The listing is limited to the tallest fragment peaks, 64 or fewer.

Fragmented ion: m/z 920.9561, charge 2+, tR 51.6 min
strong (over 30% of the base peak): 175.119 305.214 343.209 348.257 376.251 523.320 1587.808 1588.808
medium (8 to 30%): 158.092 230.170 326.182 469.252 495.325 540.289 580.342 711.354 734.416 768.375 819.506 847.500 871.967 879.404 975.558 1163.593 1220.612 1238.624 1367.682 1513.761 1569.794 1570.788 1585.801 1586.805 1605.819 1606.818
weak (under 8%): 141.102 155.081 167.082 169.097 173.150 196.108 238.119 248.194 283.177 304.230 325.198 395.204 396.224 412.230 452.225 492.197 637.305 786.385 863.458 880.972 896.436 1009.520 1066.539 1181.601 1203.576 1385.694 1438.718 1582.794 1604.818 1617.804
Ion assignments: 376.251 b1+, 343.209 y3+, 175.119 y1+, 348.257 a1+, 523.320 b2+, 305.214 intact tag, 1220.612 y14-H3PO4+, 580.342 b3+, 1367.682 y15-H3PO4+, 768.375 y9-H3PO4+, 871.967 p-H3PO4++, 1163.593 y13-H3PO4+, 495.325 a2+, 734.416 b5+, 847.500 b6+, 469.252 y5-H3PO4+, 540.289 y6-H3PO4+, 326.182 y3-NH3+, 975.558 b7+, 819.506 a6+, 711.354 y8-H3PO4+, 158.092 y1-NH3+, 1066.539 y12-H3PO4+, 896.436 y10-H3PO4+, 325.198 y3-H2O+, 412.230 y4-H3PO4+, 169.097 int. PA, 492.197 y4-H2O+, 396.224 int. PGLQ, 1009.520 y11-H3PO4+, 155.081 int. GP, 141.102 int. PA-CO
Match: [TMTpro]-AFGPGLQGGNAGS[Phospho]PAR [very strong, 99%]
Modifications: a TMTpro tag on the N-terminus and phosphorylation on S13 | Elemental formula: C70[13C]7H123N22[15N]2O26P | Share of listed intensity explained: 63% | Cleavages seen: 8 of 15 | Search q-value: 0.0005 | From protein: Filamin-A (Flna, Q8BTM8) | Protein positions: 1072-1087 | Organism: Mus musculus | Precursor neutral mass: 1839.898 Da | Order not fixed by the main ion series: P4-G5, G8-S13, P14-A15

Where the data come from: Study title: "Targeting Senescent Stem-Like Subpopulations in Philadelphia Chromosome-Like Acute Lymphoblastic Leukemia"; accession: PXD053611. The material is from Mus musculus. Digestion of the proteins employed trypsin. Peptides were fragmented with HCD and the spectra were recorded on Q Exactive HF.